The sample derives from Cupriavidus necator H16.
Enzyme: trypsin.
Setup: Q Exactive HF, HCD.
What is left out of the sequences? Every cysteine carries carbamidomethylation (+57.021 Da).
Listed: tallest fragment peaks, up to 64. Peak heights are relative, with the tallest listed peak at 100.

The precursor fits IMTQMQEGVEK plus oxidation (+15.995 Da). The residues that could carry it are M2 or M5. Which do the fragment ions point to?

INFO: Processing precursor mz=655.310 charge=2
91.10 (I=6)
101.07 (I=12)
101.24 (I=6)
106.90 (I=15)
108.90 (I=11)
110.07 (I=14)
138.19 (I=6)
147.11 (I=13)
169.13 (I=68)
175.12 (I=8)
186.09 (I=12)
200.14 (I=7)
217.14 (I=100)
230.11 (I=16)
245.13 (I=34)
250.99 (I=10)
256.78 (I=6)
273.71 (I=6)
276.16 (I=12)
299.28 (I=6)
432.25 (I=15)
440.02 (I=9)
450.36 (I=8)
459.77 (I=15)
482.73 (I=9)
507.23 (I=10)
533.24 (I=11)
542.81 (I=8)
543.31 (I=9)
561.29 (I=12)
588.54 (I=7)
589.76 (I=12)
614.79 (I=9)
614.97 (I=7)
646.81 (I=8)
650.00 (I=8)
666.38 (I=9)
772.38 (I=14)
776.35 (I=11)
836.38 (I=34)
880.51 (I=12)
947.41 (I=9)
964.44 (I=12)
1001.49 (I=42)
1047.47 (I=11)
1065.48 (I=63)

Ion evidence (b2 at 245.13, y7 at 836.38 and y9 at 1065.48) fits M5, not M2. IMTQM(ox)QEGVEK, modified at M5.

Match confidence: 99%
Ion assignments: a2 (217.14), y9 (1065.48), y9-CH4SO (1001.49), b2 (245.13), y7 (836.38), TQ internal (230.11), y4 (432.25), y7-CH4SO (772.38), y1 (147.11), y8 (964.44), y5 (561.29), y2 (276.16), y10-H2O 2+ (589.76), immonium Q (101.07), y9-H2O (1047.47), y9 2+ (533.24), y8 2+ (482.73), y8-NH3 (947.41)